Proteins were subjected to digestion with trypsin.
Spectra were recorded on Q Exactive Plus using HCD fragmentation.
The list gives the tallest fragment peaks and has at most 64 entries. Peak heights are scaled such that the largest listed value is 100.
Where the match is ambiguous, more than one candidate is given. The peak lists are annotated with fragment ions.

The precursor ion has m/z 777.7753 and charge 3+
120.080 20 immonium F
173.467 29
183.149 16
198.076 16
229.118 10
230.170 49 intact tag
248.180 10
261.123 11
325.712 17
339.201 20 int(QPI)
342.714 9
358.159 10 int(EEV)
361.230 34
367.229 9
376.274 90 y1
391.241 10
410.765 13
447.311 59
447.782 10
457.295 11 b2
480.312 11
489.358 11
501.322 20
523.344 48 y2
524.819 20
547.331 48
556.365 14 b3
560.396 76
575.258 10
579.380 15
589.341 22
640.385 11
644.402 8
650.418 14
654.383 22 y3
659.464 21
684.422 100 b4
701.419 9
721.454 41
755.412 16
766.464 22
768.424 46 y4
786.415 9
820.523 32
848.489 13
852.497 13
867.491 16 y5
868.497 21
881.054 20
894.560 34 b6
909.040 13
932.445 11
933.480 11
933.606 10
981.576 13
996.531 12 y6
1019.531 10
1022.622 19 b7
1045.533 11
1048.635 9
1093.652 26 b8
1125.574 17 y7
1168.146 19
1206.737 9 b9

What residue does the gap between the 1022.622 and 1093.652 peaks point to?
Gap 71.030: alanine (A), residue mass 71.037.

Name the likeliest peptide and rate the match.
[+229.1629]-LNVQPIQAIEEVNMFK[+229.1629]
Est. probability: 99%

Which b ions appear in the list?
b2, b3, b4, b6, b7, b8 and b9.